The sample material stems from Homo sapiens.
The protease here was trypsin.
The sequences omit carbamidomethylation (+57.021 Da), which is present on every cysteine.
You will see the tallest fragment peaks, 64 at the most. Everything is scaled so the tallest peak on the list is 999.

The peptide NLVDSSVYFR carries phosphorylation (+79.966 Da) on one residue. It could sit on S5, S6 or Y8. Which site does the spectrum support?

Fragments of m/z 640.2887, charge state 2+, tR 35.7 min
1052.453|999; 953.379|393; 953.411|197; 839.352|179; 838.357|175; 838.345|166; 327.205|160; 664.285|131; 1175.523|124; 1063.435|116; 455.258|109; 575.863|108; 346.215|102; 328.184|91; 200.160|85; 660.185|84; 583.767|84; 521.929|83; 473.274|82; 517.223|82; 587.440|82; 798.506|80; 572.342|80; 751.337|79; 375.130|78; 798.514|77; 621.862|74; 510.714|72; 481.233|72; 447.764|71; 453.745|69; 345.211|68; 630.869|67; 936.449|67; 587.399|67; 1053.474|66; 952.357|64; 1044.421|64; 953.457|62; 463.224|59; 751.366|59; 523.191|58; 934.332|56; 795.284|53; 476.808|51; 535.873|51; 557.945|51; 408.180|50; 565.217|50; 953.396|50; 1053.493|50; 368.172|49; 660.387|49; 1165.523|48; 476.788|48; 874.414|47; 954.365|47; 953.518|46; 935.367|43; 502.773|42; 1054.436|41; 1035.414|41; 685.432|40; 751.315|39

The modification resides on Y8; written in full, NLVDSSVY(ph)FR. Take y3 at 565.217 and y4 at 664.285: this evidence fits Y8 and not S6. The evidence from y3 at 565.217, y4 at 664.285 and y5 at 751.315 fits Y8 and not S5.

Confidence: 0.99
Interpreted peaks:
327.205,b3
328.184,int(LVD)
565.217,y3
664.285,y4
751.315,y5
838.345,y6
839.352,y6 isotope
935.367,y7-H2O
953.379,y7
1035.414,y8-NH3
1052.453,y8
1165.523,y9